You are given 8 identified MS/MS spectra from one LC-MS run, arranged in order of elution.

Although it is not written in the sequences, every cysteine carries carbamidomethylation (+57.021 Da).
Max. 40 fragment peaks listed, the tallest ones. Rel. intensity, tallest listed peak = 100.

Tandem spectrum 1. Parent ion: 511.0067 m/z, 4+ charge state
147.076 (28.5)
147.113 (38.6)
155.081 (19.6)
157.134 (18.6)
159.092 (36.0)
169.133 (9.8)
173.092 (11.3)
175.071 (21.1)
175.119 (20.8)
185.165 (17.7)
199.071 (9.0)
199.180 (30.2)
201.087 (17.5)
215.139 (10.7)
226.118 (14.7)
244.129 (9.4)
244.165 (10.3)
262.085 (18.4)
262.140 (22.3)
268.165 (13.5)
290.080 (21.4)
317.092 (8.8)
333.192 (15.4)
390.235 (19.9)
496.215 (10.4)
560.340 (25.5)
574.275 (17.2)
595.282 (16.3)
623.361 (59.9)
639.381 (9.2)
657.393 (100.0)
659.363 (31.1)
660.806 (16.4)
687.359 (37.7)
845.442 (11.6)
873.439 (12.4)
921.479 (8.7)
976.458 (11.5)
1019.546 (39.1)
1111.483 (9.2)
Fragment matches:
y1 +K: 147.11
y2 +D: 262.14
y3 +K: 390.24
y5 +GI: 560.34
y6 +P: 657.39
b2 +SS: 175.07
y2-18: 244.13
y6-18: 639.38
y15-17^2+: 845.44
b3-18: 317.09
a2: 147.08
internal-PGI: 268.17
internal-HKDD: 496.22
Top hit: SSCEINVHKDDVPGIKDK
Reliability: 90%
Runners-up: nothing close
Modified residues: only the fixed ones
Calculated monoisotopic mass: 2039.9946 Da
Matched intensity: 37%
Species: Plasmodium falciparum
Precursor neutral mass: 2039.998 Da

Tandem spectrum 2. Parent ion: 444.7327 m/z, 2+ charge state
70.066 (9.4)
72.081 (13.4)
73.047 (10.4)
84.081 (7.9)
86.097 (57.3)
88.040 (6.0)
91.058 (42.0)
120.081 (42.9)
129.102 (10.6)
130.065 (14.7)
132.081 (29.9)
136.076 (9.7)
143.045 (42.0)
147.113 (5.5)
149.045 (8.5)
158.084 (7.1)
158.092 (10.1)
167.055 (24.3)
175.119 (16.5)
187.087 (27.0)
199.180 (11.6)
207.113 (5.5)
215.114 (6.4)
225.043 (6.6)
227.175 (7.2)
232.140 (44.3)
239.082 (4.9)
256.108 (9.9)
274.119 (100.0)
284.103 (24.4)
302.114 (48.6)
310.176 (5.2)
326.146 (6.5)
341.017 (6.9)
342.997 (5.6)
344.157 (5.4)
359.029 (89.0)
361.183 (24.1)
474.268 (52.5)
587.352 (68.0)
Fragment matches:
y1 +R: 175.12
y2 +G: 232.14
y3 +E: 361.18
y4 +I: 474.27
y5 +L: 587.35
b2 +DW: 302.11
y1-17: 158.09
y2-17: 215.11
y3-17: 344.16
b2-18: 284.10
a1: 88.04
a2: 274.12
internal-LI-28: 199.18
internal-LI: 227.18
imm L/I: 86.10
Top hit: DWLIEGR
Reliability: 99%
Runners-up: nothing close
Modified residues: none
Calculated monoisotopic mass: 887.4501 Da
Matched intensity: 52%
Species: Plasmodium falciparum
Precursor neutral mass: 887.451 Da

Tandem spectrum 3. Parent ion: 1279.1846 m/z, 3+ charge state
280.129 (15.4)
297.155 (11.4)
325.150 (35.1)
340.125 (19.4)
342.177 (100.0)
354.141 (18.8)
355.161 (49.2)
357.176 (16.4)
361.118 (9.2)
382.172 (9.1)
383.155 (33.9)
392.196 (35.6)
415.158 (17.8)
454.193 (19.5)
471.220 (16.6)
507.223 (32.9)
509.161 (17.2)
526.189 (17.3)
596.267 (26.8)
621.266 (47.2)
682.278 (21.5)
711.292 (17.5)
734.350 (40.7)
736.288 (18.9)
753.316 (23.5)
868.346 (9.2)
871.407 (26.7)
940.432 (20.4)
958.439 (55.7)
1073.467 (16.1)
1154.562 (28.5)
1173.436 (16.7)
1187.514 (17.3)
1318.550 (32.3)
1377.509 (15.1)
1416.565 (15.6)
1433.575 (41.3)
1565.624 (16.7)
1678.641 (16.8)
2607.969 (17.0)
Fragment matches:
y3 +MNK: 392.20
y4 +D: 507.22
y5 +N: 621.27
y6 +L: 734.35
y7 +H: 871.41
y8 +S: 958.44
y9 +D: 1073.47
y10 +N: 1187.51
y11 +M: 1318.55
y12 +D: 1433.58
b3 +NNI: 342.18
b4 +E: 471.22
y8-18: 940.43
b3-17: 325.15
b4-17: 454.19
b6-17: 682.28
b7-17: 753.32
b8-17: 868.35
internal-DSH: 340.13
internal-NIE: 357.18
internal-NMD: 361.12
internal-NNAD: 415.16
Top hit: NNIENNADVVEQNMDDNNNNMDMNDSHLNDMNK
Reliability: 90%
Runners-up: nothing close
Modified residues: none
Calculated monoisotopic mass: 3834.5210 Da
Matched intensity: 64%
Species: Plasmodium falciparum
Precursor neutral mass: 3834.532 Da

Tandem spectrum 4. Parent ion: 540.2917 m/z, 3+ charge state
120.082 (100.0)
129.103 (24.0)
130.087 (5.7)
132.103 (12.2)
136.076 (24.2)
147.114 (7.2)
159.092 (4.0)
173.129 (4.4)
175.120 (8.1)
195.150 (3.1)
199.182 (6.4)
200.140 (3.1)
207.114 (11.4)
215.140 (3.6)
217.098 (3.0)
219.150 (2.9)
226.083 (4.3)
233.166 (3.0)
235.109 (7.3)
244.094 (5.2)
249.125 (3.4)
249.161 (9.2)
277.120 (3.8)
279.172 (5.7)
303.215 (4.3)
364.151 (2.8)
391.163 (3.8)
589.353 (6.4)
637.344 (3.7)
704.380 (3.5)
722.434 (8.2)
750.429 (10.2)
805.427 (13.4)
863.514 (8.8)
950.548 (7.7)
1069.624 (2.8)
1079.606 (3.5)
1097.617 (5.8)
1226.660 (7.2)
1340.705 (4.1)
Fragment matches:
y1 +I: 132.10
y2 +F: 279.17
b2^2+ +KK: 129.10
b5 +ENH: 637.34
b6 +I: 750.43
b7 +I: 863.51
b8 +S: 950.55
b9 +F: 1097.62
b10 +E: 1226.66
b11 +N: 1340.71
b9-18: 1079.61
a6: 722.43
a9: 1069.62
internal-SF-28: 207.11
internal-SF-18: 217.10
internal-EN-18: 226.08
internal-SF: 235.11
internal-EN: 244.09
internal-FE-28: 249.13
internal-FE: 277.12
internal-SFE: 364.15
internal-FEN: 391.16
imm F: 120.08
Top hit: KKENHIISFENFI
Reliability: 99%
Runners-up: nothing close
Modified residues: none
Calculated monoisotopic mass: 1617.8515 Da
Matched intensity: 69%
Species: Plasmodium falciparum
Precursor neutral mass: 1617.853 Da

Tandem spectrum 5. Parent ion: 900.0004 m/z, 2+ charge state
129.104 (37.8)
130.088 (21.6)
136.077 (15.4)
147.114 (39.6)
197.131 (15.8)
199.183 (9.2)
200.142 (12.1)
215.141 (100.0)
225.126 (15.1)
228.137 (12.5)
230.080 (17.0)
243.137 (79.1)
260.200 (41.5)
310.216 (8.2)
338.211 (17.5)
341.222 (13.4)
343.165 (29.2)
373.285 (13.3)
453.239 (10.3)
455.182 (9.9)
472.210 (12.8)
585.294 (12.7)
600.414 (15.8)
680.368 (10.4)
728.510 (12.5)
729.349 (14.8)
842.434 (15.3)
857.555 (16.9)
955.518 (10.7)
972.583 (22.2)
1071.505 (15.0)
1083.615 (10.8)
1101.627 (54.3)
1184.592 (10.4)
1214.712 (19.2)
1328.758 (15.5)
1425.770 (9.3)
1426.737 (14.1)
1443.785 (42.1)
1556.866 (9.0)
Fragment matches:
y1 +K: 147.11
y2 +I: 260.20
y3 +I: 373.29
y5 +NL: 600.41
y6 +K: 728.51
y7 +E: 857.56
y8 +D: 972.58
y9 +E: 1101.63
y10 +I: 1214.71
y11 +N: 1328.76
y12 +D: 1443.79
y13 +I: 1556.87
b2 +EL: 243.14
b5 +IDN: 585.29
b9: 1071.51
y1-18: 129.10
y1-17: 130.09
y9-18: 1083.62
y12-18: 1425.77
b2-18: 225.13
b3-18: 338.21
b4-18: 453.24
b6-18: 680.37
a2: 215.14
internal-NI-28: 200.14
internal-NI: 228.14
internal-DN: 230.08
internal-NLI: 341.22
internal-IDN: 343.17
internal-DNIE: 472.21
Top hit: ELIDNIEDEKNLIIK
Reliability: 90%
Runners-up: nothing close
Modified residues: none
Calculated monoisotopic mass: 1797.9724 Da
Matched intensity: 86%
Species: Plasmodium falciparum
Precursor neutral mass: 1797.986 Da

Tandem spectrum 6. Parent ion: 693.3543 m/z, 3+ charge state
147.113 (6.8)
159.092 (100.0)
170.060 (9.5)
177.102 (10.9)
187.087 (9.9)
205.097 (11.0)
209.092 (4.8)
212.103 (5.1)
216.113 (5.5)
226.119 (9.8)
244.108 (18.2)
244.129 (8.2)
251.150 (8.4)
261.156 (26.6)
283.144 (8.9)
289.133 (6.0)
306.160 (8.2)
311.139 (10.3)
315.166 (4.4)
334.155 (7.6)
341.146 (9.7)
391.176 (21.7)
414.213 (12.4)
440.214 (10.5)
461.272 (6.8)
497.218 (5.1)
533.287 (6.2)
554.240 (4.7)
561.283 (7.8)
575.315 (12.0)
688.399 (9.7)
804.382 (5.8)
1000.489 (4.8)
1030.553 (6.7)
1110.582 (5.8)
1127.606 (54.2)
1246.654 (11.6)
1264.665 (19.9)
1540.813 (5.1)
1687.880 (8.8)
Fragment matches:
y1 +K: 147.11
y2 +N: 261.16
y4 +SI: 461.27
y5 +N: 575.32
y6 +I: 688.40
y9 +NEV: 1030.55
y10 +P: 1127.61
y11 +H: 1264.67
y13 +YI: 1540.81
y14 +F: 1687.88
b2 +FG: 205.10
b3 +W: 391.18
y2-17: 244.13
y10-17: 1110.58
y11-18: 1246.65
b2-18: 187.09
a2: 177.10
internal-PN: 212.10
internal-GW-28: 216.11
internal-GW: 244.11
internal-IH: 251.15
internal-FY-28: 283.14
internal-WF-28: 306.16
internal-FY: 311.14
internal-INS: 315.17
internal-WF: 334.16
internal-PNE: 341.15
internal-YIH: 414.21
internal-PNEV: 440.21
internal-WFY: 497.22
internal-GWFY: 554.24
internal-FYIH: 561.28
imm W: 159.09
Top hit: FGWFYIHPNEVINSINK
Reliability: 99%
Runners-up: nothing close
Modified residues: none
Calculated monoisotopic mass: 2077.0421 Da
Matched intensity: 91%
Species: Plasmodium falciparum
Precursor neutral mass: 2077.041 Da

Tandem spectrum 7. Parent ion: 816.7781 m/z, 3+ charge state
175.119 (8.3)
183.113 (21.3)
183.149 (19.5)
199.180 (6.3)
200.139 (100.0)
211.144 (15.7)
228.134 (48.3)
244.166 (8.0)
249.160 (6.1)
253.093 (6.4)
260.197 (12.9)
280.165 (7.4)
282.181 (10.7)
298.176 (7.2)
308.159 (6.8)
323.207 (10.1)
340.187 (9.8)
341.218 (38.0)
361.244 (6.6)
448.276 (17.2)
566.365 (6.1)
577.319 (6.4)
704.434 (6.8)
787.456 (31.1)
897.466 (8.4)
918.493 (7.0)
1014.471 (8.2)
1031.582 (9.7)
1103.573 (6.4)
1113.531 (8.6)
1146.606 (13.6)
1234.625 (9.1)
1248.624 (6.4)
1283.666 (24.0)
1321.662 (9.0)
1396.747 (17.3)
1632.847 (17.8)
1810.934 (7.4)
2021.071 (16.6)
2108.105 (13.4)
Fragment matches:
y2 +LK: 260.20
y3 +T: 361.24
y4 +S: 448.28
y5 +E: 577.32
y7 +PL: 787.46
y8 +M: 918.49
y9 +L: 1031.58
y10 +D: 1146.61
y11 +H: 1283.67
y12 +I: 1396.75
y16: 1810.93
y18 +PL: 2021.07
y19 +S: 2108.11
b2 +NL: 228.13
b3 +L: 341.22
y16-17^2+: 897.47
b3-18: 323.21
a2: 200.14
internal-PL-28: 183.15
internal-PL: 211.14
internal-HD: 253.09
internal-LSP-18: 280.17
internal-LSP: 298.18
internal-PLE: 340.19
Top hit: NLLSPLSNNVIHDLMPLESTLK
Reliability: 99%
Runners-up: nothing close
Modified residues: none
Calculated monoisotopic mass: 2447.3094 Da
Matched intensity: 76%
Species: Plasmodium falciparum
Precursor neutral mass: 2447.312 Da

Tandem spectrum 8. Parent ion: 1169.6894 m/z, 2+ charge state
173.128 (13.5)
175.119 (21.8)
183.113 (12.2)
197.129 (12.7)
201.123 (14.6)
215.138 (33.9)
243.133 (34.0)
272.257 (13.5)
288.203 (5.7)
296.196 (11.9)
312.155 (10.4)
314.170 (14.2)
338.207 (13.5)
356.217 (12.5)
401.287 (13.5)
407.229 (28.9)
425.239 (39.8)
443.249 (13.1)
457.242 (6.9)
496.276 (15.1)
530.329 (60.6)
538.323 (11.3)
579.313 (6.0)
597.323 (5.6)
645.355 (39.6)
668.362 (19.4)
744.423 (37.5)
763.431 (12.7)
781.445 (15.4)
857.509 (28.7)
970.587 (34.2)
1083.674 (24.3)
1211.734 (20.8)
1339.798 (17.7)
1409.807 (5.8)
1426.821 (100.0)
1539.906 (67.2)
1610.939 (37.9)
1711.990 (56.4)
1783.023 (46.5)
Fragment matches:
y1 +R: 175.12
y2 +I: 288.20
y3 +I: 401.29
y4 +E: 530.33
y5 +D: 645.36
y6 +V: 744.42
y7 +L: 857.51
y8 +L: 970.59
y9 +I: 1083.67
y10 +Q: 1211.73
y11 +Q: 1339.80
y12 +S: 1426.82
y13 +I: 1539.91
y14 +A: 1610.94
y15 +T: 1711.99
y16 +A: 1783.02
b2 +EI: 243.13
b3 +L: 356.22
b4 +S: 443.25
y12-17: 1409.81
b3-18: 338.21
b4-18: 425.24
b5-18: 538.32
b8-18: 781.45
a2: 215.14
internal-LS-28: 173.13
internal-LS-18: 183.11
internal-LS: 201.12
internal-ISQQ: 457.24
Top hit: EILSIATAISQQILLVDEIIR
Reliability: 90%
Runners-up: nothing close
Modified residues: none
Calculated monoisotopic mass: 2337.3519 Da
Matched intensity: 85%
Species: Plasmodium falciparum
Precursor neutral mass: 2337.364 Da

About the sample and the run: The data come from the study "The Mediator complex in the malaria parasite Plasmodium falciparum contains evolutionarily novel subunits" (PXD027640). The sample originates from Plasmodium falciparum 3D7. Sample conditions: strain: 3D7; genotype: PfMed31 HA-tagged; treatment: bait: PfMed31-HA. The proteins underwent trypsin digestion. Data were collected on Q Exactive.